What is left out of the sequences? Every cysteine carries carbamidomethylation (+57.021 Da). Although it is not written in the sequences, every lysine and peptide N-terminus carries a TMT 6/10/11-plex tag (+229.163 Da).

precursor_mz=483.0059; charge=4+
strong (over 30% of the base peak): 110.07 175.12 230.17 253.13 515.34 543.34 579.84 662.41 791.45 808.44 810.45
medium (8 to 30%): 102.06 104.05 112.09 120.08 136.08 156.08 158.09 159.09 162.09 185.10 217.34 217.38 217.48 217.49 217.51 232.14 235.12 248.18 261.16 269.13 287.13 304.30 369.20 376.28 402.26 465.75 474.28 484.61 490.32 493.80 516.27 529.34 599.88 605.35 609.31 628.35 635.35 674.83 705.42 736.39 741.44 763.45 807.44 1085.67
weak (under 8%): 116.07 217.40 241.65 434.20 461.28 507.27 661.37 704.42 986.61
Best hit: RNTAEETWMVIHGR
Conf.: 0.99
Chemical formula: C80[13C]4H134N25[15N]O24S
Precursor mass error: +2.9 ppm
Intensity explained: 30%
Bond coverage: 8 of 13
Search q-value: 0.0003
Source protein: Cytochrome b5 type B (Cyb5b, P04166)
Residues: 31-44
Measured neutral mass: 1927.994 Da
Peak annotations:
175.12 → y1
230.17 → whole tag
110.07 → imm(H)
159.09 → imm(W)
369.20 → y3
102.06 → imm(E)
158.09 → y1-NH3
609.31 → b8 2+
104.05 → imm(M)
269.13 → int(NTA-H2O)
516.27 → b7 2+
287.13 → int(NTA)
112.09 → imm(R-NH3)
185.10 → y3 2+
465.75 → b6 2+
232.14 → y2
674.83 → b9 2+
507.27 → b7-H2O 2+
241.65 → y4 2+

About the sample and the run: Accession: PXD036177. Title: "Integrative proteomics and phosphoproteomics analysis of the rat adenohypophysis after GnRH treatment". The sample derives from Rattus norvegicus. Sample conditions: material: adenohypophysis; multiplexed conditions: negative control and GnRH (gonadorelin) treated. Cleavage enzyme: trypsin. Which instrument and fragmentation? Q Exactive HF and HCD.